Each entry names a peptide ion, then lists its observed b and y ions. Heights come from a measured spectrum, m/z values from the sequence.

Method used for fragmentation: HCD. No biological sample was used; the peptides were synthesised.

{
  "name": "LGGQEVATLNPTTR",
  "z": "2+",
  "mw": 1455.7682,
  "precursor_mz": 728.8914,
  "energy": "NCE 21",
  "data": [[171.113, 3, "b2"], [175.119, 5, "y1"], [228.134, 2, "b3"], [276.167, 4, "y2"], [356.193, 24, "b4"], [377.214, 2, "y3"], [474.267, 75, "y4"], [485.235, 29, "b5"], [486.777, 1, "y9^2+"], [551.299, 1, "y10^2+"], [584.304, 53, "b6"], [588.310, 69, "y5"], [615.328, 5, "y11^2+"], [643.839, 8, "y12^2+"], [655.341, 28, "b7"], [672.349, 4, "y13^2+"], [701.394, 32, "y6"], [756.389, 13, "b8"], [802.442, 59, "y7"], [869.473, 18, "b9"], [873.479, 100, "y8"], [972.547, 34, "y9"], [983.516, 15, "b10"], [1080.568, 1, "b11"], [1101.590, 17, "y10"], [1181.616, 1, "b12"], [1282.664, 1, "b13"], [1286.670, 1, "y12"], [1343.691, 1, "y13"]]
}

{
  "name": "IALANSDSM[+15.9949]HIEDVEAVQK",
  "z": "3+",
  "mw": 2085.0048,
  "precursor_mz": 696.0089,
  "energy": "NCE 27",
  "data": [[147.113, 7, "y1"], [185.128, 92, "b2"], [275.171, 16, "y2"], [298.213, 33, "b3"], [369.250, 9, "b4"], [374.240, 4, "y3"], [445.277, 9, "y4"], [483.293, 1, "b5"], [528.743, 2, "b10^2+"], [574.320, 5, "y5"], [584.304, 4, "y10^2+"], [657.822, 2, "y11^2+"], [673.388, 6, "y6"], [685.352, 3, "b7"], [701.338, 10, "y12^2+"], [758.851, 17, "y13^2+"], [788.415, 5, "y7"], [802.367, 31, "y14^2+"], [821.375, 2, "b15^2+"], [859.388, 81, "y15^2+"], [894.907, 100, "y16^2+"], [917.457, 12, "y8"], [951.449, 82, "y17^2+"], [986.968, 40, "y18^2+"], [1030.542, 5, "y9"], [1167.600, 4, "y10"]]
}

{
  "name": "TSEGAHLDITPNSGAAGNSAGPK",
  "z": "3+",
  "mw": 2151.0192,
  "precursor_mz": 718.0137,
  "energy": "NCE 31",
  "data": [[147.113, 4, "y1"], [189.087, 9, "b2"], [244.166, 13, "y2"], [301.187, 22, "y3"], [351.182, 4, "y8^2+"], [372.224, 9, "y4"], [375.151, 2, "b4"], [386.701, 3, "y9^2+"], [406.183, 5, "b8^2+"], [458.728, 1, "y11^2+"], [459.256, 9, "y5"], [462.725, 2, "b9^2+"], [513.249, 8, "b10^2+"], [515.749, 2, "y12^2+"], [561.775, 7, "b11^2+"], [564.276, 79, "y13^2+"], [573.299, 11, "y6"], [583.247, 15, "b6"], [614.799, 11, "y14^2+"], [618.796, 4, "b12^2+"], [630.321, 87, "y7"], [662.312, 5, "b13^2+"], [690.823, 6, "b14^2+"], [696.331, 19, "b7"], [701.358, 100, "y8"], [726.342, 3, "b15^2+"], [772.395, 36, "y9"], [811.358, 35, "b8"], [829.416, 61, "y10"], [916.448, 48, "y11"], [924.442, 45, "b9"], [982.477, 8, "y21^2+"], [1025.490, 78, "b10"], [1030.491, 22, "y12"], [1127.544, 17, "y13"], [1236.585, 5, "b12"]]
}

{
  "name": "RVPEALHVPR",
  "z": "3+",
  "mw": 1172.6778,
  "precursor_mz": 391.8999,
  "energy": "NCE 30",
  "data": [[175.119, 33, "y1"], [177.118, 2, "b3^2+"], [186.124, 2, "y3^2+"], [241.640, 2, "b4^2+"], [254.653, 94, "y4^2+"], [256.177, 21, "b2"], [272.172, 72, "y2"], [277.158, 4, "b5^2+"], [311.195, 8, "y5^2+"], [346.714, 5, "y6^2+"], [353.230, 2, "b3"], [371.240, 84, "y3"], [402.230, 19, "b7^2+"], [411.235, 1, "y7^2+"], [451.764, 4, "b8^2+"], [459.761, 9, "y8^2+"], [482.272, 71, "b4"], [508.299, 100, "y4"], [509.296, 23, "y9^2+"], [553.309, 96, "b5"], [621.383, 13, "y5"], [666.393, 72, "b6"], [692.420, 8, "y6"], [803.452, 4, "b7"], [821.463, 1, "y7"], [918.516, 1, "y8"]]
}

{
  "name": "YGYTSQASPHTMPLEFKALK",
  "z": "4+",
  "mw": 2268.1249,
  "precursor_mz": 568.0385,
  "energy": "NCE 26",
  "data": [[147.113, 11, "y1"], [221.092, 100, "b2"], [260.197, 3, "y2"], [303.702, 20, "y5^2+"], [331.234, 11, "y3"], [368.224, 1, "y6^2+"], [384.155, 25, "b3"], [438.913, 3, "y11^3+"], [459.329, 7, "y4"], [471.264, 12, "y12^3+"], [473.292, 22, "y8^2+"], [485.203, 12, "b4"], [500.274, 7, "y13^3+"], [523.953, 7, "y14^3+"], [538.812, 3, "y9^2+"], [546.741, 1, "b10^2+"], [566.640, 15, "y15^3+"], [572.235, 5, "b5"], [589.336, 6, "y10^2+"], [595.650, 52, "y16^3+"], [597.265, 4, "b11^2+"], [606.397, 17, "y5"], [629.333, 63, "y17^3+"], [657.866, 18, "y11^2+"], [662.785, 9, "b12^2+"], [670.652, 1, "b18^3+"], [683.687, 30, "y18^3+"], [700.294, 3, "b6"], [702.694, 10, "y19^3+"], [706.392, 42, "y12^2+"], [708.347, 2, "b19^3+"], [711.311, 2, "b13^2+"], [735.440, 20, "y6"], [749.908, 36, "y13^2+"], [771.331, 3, "b7"], [785.427, 83, "y14^2+"], [848.524, 3, "y7"], [849.456, 31, "y15^2+"], [892.972, 86, "y16^2+"], [943.496, 50, "y17^2+"], [945.577, 32, "y8"], [1076.617, 6, "y9"], [1177.665, 5, "y10"], [1314.724, 1, "y11"], [1411.777, 2, "y12"]]
}

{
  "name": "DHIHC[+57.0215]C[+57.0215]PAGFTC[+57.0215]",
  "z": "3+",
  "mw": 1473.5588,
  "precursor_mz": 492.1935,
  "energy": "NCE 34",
  "data": [[179.048, 100, "y1"], [252.122, 1, "b4^2+"], [253.093, 11, "b2"], [280.096, 16, "y2"], [332.137, 1, "b5^2+"], [366.177, 6, "b3"], [412.152, 30, "b6^2+"], [460.679, 8, "b7^2+"], [496.197, 17, "b8^2+"], [503.236, 5, "b4"], [524.708, 21, "b9^2+"], [598.242, 2, "b10^2+"], [663.267, 3, "b5"], [680.273, 1, "y11^2+"], [823.297, 10, "b6"], [991.387, 2, "b8"], [1048.409, 7, "b9"], [1195.477, 1, "b10"]]
}

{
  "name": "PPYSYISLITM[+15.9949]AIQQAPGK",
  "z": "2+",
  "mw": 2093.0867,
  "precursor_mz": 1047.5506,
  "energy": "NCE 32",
  "data": [[147.113, 6, "y1"], [204.134, 8, "y2"], [301.187, 100, "y3"], [358.176, 7, "b3"], [372.224, 30, "y4"], [445.208, 14, "b4"], [500.283, 7, "y5"], [608.271, 7, "b5"], [628.341, 18, "y6"], [721.356, 29, "b6"], [808.388, 6, "b7"], [812.462, 5, "y8"], [921.472, 18, "b8"], [1034.556, 26, "b9"], [1060.546, 11, "y10"], [1135.603, 5, "b10"], [1173.630, 6, "y11"], [1353.676, 14, "b12"], [1373.746, 6, "y13"], [1466.760, 7, "b13"]]
}

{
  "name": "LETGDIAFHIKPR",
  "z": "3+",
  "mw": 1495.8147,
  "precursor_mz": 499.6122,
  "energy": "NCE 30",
  "data": [[175.119, 5, "y1"], [243.134, 26, "b2"], [272.172, 7, "y2"], [325.708, 7, "y5^2+"], [399.243, 5, "y6^2+"], [400.267, 12, "y3"], [434.761, 11, "y7^2+"], [491.303, 15, "y8^2+"], [513.351, 11, "y4"], [548.817, 6, "y9^2+"], [577.327, 25, "y10^2+"], [627.851, 100, "y11^2+"], [650.410, 13, "y5"], [692.373, 24, "y12^2+"], [797.478, 13, "y6"], [868.515, 13, "y7"]]
}

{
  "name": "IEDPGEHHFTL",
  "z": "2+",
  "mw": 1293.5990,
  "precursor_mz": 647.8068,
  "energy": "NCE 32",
  "data": [[132.102, 4, "y1"], [233.150, 14, "y2"], [243.134, 40, "b2"], [358.161, 27, "b3"], [380.218, 2, "y3"], [420.704, 2, "y7^2+"], [458.201, 2, "b8^2+"], [469.230, 64, "y8^2+"], [512.235, 1, "b5"], [517.277, 14, "y4"], [526.743, 12, "y9^2+"], [531.736, 3, "b9^2+"], [582.259, 9, "b10^2+"], [591.265, 7, "y10^2+"], [641.278, 2, "b6"], [654.336, 12, "y5"], [778.337, 4, "b7"], [783.378, 3, "y6"], [840.400, 13, "y7"], [915.396, 6, "b8"], [937.453, 100, "y8"], [1052.480, 24, "y9"], [1062.464, 4, "b9"], [1163.512, 4, "b10"], [1181.522, 12, "y10"]]
}

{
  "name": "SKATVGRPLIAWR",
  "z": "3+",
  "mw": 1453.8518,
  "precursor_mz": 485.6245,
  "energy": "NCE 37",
  "data": [[175.119, 26, "y1"], [216.134, 10, "b2"], [287.171, 3, "b3"], [361.198, 3, "y2"], [378.232, 2, "y6^2+"], [432.235, 5, "y3"], [456.282, 2, "y7^2+"], [484.793, 5, "y8^2+"], [534.327, 11, "y9^2+"], [545.319, 5, "y4"], [584.851, 34, "y10^2+"], [620.370, 100, "y11^2+"], [658.404, 2, "y5"], [684.417, 1, "y12^2+"], [755.456, 28, "y6"]]
}